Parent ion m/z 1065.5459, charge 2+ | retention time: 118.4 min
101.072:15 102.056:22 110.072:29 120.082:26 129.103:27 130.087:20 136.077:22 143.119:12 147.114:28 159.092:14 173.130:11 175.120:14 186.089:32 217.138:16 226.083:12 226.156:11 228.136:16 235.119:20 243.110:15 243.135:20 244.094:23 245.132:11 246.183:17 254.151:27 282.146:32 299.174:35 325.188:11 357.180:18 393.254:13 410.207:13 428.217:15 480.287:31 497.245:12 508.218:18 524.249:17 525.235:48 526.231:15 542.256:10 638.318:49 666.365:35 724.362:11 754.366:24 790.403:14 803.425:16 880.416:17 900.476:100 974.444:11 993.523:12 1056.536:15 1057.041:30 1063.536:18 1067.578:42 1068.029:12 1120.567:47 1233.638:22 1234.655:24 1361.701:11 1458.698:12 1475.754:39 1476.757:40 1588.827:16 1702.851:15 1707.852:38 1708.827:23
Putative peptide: QGLENINQLGYPHWSFVK
Reliability: confident
Modified residues: none; Mass error: +3.7 ppm; Matched intensity: 76%; Cleavages seen: 16 of 17; Residues the ladder does not order: Q1-G2
Assignments:
101.072 15 a1+
102.056 22 imm E
110.072 29 imm H
120.082 26 imm F
129.103 27 y1-H2O+
130.087 20 y1-NH3+
136.077 22 imm Y
143.119 12 unknown
147.114 28 y1+
159.092 14 imm W
173.130 11 unknown
175.120 14 unknown
186.089 32 b2+
217.138 16 unknown
226.083 12 internal-EN-H2O
226.156 11 unknown
228.136 16 internal-NI
235.119 20 internal-PH
243.110 15 internal-NQ
243.135 20 internal-LE
244.094 23 internal-EN
245.132 11 unknown
246.183 17 y2+
254.151 27 unknown
282.146 32 b3-NH3+
299.174 35 b3+
325.188 11 unknown
357.180 18 internal-LEN
393.254 13 y3+
410.207 13 b4-H2O+
428.217 15 b4+
480.287 31 y4+
497.245 12 unknown
508.218 18 unknown
524.249 17 b5-H2O+
525.235 48 b5-NH3+
526.231 15 unknown
542.256 10 b5+
638.318 49 b6-NH3+
666.365 35 y5+
724.362 11 b13-NH3++
754.366 24 unknown
790.403 14 unknown
803.425 16 y6+
880.416 17 b8-NH3+
900.476 100 y7+
974.444 11 unknown
993.523 12 b9-NH3+
1056.536 15 precursor-H2O++
1057.041 30 precursor-NH3++
1063.536 18 y8+
1067.578 42 unknown
1068.029 12 unknown
1120.567 47 y9+
1233.638 22 y10+
1234.655 24 unknown
1361.701 11 y11+
1458.698 12 y12-NH3+
1475.754 39 y12+
1476.757 40 y12+ M+1
1588.827 16 y13+
1702.851 15 y14+
1707.852 38 unknown
1708.827 23 unknown

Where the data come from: Source organism: Candida albicans. Isolated mitochondria; filter-aided sample preparation with trypsin digestion on 30 kDa spin filters; LC-MS/MS on an LTQ Orbitrap Elite. Sample conditions: material: isolated mitochondria; extract: FASP trypsin digest. The protease used was trypsin. Acquired on LTQ Orbitrap Elite with HCD.